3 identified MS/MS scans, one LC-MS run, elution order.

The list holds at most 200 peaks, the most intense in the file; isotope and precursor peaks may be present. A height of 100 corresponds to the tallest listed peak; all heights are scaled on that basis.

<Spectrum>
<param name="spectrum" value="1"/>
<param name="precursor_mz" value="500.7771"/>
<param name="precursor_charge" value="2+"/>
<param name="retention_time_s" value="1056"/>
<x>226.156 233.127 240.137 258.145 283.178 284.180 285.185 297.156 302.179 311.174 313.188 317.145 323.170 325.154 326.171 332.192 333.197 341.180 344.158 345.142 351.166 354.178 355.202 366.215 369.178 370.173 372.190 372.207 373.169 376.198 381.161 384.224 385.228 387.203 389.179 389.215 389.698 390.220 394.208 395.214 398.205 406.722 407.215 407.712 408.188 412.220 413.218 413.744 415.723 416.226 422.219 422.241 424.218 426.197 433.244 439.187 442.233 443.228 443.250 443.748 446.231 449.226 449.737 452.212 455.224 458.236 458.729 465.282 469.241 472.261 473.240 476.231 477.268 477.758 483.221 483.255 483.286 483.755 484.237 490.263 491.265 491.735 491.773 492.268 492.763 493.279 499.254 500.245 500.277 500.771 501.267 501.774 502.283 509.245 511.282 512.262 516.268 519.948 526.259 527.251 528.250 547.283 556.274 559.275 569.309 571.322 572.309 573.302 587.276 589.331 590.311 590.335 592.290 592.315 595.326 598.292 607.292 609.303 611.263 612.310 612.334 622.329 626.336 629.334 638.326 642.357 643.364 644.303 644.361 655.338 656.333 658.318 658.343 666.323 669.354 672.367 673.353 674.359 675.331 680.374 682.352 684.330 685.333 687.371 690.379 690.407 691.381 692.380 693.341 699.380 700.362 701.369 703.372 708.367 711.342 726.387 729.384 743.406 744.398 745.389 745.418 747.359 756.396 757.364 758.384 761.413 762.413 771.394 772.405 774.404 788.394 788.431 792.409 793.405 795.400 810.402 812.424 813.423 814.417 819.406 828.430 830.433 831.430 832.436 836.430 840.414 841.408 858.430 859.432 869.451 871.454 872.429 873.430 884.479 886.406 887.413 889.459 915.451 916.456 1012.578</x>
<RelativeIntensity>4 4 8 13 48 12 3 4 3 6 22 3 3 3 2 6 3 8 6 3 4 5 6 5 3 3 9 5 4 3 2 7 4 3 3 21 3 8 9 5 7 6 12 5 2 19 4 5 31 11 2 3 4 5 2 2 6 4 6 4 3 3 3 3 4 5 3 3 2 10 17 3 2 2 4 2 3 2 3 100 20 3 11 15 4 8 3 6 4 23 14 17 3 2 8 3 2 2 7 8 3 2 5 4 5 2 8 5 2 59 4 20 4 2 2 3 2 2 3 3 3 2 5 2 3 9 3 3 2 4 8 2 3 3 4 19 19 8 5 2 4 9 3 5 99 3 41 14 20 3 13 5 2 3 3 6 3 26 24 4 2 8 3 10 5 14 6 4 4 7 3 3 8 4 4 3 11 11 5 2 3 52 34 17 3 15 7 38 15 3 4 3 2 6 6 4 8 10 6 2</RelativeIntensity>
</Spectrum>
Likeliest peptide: GLS(-h2o)ATVTGGQK - fairly high
Identified fragments:
m/z 332.192: y3
m/z 389.215: y4
m/z 490.263: y5
m/z 589.331: y6
m/z 690.379: y7
m/z 761.413: y8
m/z 830.433: y9
m/z 415.723: y9^2+
m/z 472.261: y10^2+
m/z 240.137: b3
m/z 311.174: b4
m/z 412.220: b5
m/z 511.282: b6
m/z 612.334: b7
m/z 669.354: b8
m/z 726.387: b9
m/z 258.145: y2-17
m/z 372.190: y4-17
m/z 473.240: y5-17
m/z 571.322: y6-18
m/z 572.309: y6-17
m/z 672.367: y7-18
m/z 673.353: y7-17
m/z 743.406: y8-18
m/z 744.398: y8-17
m/z 372.207: y8-18^2+
m/z 812.424: y9-18
m/z 406.722: y9-18^2+
m/z 407.215: y9-17^2+
m/z 394.208: b5-18
m/z 493.279: b6-18
m/z 708.367: b9-18
m/z 836.430: b10-18
m/z 283.178: a4
m/z 384.224: a5
m/z 491.773: precursor-18^2+
m/z 341.180: int. S(-h2o)ATV
m/z 344.158: int. TGGQ
m/z 284.180: a4 13C
m/z 285.185: a4 13C2
m/z 333.197: y3 13C
m/z 390.220: y4 13C
m/z 395.214: b5-18 13C
m/z 416.226: y9^2+ 13C
m/z 491.265: y5 13C
m/z 590.335: y6 13C
m/z 674.359: y7-17 13C
m/z 691.381: y7 13C
m/z 692.380: y7 13C2
m/z 762.413: y8 13C
m/z 813.423: y9-18 13C
m/z 831.430: y9 13C
m/z 832.436: y9 13C2

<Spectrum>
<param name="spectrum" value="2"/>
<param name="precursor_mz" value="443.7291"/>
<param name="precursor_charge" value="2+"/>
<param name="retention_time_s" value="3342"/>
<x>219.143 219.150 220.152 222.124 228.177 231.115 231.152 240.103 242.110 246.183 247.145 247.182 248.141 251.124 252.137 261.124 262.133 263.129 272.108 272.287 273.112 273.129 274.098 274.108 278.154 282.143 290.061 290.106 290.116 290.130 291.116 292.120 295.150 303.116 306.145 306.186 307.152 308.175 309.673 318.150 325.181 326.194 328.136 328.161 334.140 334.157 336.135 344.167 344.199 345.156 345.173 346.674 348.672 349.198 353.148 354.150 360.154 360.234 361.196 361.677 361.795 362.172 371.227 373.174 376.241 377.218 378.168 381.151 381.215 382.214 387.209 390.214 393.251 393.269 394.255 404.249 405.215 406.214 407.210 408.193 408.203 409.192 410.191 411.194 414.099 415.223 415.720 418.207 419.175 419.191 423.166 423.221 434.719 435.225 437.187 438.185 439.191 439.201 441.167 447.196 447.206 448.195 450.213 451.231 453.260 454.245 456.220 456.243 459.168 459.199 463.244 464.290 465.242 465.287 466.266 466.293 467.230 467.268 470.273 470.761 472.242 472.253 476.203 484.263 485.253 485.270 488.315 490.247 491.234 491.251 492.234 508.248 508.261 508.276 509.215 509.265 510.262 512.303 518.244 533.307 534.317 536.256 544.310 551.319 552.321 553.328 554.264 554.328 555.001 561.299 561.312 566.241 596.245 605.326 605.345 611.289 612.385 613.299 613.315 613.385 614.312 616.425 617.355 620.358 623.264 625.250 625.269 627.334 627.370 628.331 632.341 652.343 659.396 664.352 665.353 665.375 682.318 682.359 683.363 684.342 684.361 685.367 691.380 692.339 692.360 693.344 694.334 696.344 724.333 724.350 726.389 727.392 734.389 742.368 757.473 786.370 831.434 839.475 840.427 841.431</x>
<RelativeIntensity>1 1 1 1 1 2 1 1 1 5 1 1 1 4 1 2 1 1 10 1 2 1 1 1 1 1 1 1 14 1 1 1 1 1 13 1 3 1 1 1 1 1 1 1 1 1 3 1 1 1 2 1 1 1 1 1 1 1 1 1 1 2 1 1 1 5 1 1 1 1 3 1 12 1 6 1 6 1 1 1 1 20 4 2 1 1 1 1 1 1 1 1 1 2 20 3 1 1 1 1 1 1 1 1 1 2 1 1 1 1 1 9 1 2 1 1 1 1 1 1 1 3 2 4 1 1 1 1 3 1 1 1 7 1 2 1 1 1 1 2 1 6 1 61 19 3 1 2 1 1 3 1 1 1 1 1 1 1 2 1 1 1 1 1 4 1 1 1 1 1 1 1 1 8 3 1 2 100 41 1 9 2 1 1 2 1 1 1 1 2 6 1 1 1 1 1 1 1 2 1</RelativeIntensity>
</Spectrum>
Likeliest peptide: GFMSAFVK - high
Identified fragments:
m/z 246.183: y2
m/z 393.251: y3
m/z 464.290: y4
m/z 551.319: y5
m/z 682.359: y6
m/z 415.223: y7^2+
m/z 336.135: b3
m/z 423.166: b4
m/z 533.307: y5-18
m/z 664.352: y6-18
m/z 476.203: b5-18
m/z 623.264: b6-18
m/z 434.719: precursor-18^2+
m/z 219.150: int. FV-28
m/z 247.145: int. FV
m/z 272.108: int. MSA-18
m/z 290.116: int. MSA
m/z 306.145: int. SAF
m/z 405.215: int. SAFV
m/z 437.187: int. FMSA
m/z 273.112: int. MSA-18 13C
m/z 394.255: y3 13C
m/z 406.214: int. SAFV 13C
m/z 552.321: y5 13C
m/z 553.328: y5 13C2
m/z 665.353: y6-18 13C
m/z 683.363: y6 13C
m/z 684.361: y6 13C2
m/z 685.367: y6 13C3

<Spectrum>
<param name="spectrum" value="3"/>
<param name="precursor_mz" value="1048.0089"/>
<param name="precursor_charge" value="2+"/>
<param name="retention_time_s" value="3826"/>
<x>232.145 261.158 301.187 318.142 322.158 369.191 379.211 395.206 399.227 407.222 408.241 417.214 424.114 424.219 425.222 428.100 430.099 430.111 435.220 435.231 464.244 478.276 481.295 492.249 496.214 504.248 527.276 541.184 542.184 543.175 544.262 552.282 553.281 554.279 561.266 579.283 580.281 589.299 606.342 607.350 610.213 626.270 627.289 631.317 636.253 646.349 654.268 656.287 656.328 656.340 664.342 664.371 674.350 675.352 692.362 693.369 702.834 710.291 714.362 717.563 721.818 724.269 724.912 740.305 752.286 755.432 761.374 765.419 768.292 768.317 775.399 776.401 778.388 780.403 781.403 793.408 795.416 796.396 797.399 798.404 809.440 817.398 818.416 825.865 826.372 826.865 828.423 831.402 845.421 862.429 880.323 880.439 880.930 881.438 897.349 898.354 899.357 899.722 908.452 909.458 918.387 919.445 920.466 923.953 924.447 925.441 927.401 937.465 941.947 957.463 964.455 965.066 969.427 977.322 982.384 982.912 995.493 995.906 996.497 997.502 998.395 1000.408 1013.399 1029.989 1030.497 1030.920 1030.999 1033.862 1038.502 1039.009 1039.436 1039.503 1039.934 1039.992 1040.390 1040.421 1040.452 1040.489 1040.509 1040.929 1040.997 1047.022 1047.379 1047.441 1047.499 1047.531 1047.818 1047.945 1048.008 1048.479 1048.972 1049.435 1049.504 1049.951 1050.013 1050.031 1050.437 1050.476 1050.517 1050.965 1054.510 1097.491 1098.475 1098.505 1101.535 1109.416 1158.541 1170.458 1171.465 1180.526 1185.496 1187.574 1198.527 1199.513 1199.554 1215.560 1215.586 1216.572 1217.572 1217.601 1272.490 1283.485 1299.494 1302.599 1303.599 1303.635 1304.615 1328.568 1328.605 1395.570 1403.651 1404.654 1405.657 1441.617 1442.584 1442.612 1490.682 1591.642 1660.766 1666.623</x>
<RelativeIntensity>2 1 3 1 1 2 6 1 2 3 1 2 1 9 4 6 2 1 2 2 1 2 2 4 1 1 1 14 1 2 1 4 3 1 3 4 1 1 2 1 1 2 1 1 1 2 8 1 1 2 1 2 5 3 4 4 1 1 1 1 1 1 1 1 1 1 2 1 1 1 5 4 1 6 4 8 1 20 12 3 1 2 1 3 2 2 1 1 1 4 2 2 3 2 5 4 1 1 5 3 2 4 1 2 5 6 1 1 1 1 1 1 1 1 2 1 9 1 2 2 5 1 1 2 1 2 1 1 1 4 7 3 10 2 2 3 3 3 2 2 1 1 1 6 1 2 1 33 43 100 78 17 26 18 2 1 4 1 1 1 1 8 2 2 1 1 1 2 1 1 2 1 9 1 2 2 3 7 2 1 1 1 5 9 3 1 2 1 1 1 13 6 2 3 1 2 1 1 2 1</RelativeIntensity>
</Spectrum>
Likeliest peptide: FTSVGSITSGYSQSSQVFGR - high
Identified fragments:
m/z 232.145: y2
m/z 379.211: y3
m/z 478.276: y4
m/z 606.342: y5
m/z 780.403: y7
m/z 908.452: y8
m/z 995.493: y9
m/z 1158.541: y10
m/z 1215.586: y11
m/z 1302.599: y12
m/z 1403.651: y13
m/z 1660.766: y16
m/z 923.953: y18^2+
m/z 435.220: b4
m/z 492.249: b5
m/z 579.283: b6
m/z 692.362: b7
m/z 793.408: b8
m/z 880.439: b9
m/z 937.465: b10
m/z 1187.574: b12
m/z 589.299: y5-17
m/z 1198.527: y11-17
m/z 318.142: b3-18
m/z 417.214: b4-18
m/z 561.266: b6-18
m/z 674.350: b7-18
m/z 775.399: b8-18
m/z 862.429: b9-18
m/z 919.445: b10-18
m/z 664.371: a7
m/z 765.419: a8
m/z 1039.009: precursor-18^2+
m/z 1048.008: precursor^2+
m/z 580.281: b6 13C
m/z 607.350: y5 13C
m/z 675.352: b7-18 13C
m/z 693.369: b7 13C
m/z 776.401: b8-18 13C
m/z 781.403: y7 13C
m/z 881.438: b9 13C
m/z 909.458: y8 13C
m/z 996.497: y9 13C
m/z 1039.503: precursor-18^2+ 13C
m/z 1303.599: y12 13C
m/z 1404.654: y13 13C
m/z 1405.657: y13 13C2

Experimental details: Derived from Homo sapiens. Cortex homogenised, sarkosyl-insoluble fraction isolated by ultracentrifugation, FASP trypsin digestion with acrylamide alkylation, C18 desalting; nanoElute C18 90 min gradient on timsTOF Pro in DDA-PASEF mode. Sample conditions: material: cerebral cortex; clinical group: chronic traumatic encephalopathy; extract: sarkosyl-insoluble fraction. Digested with trypsin. MS/MS acquired on timsTOF Pro.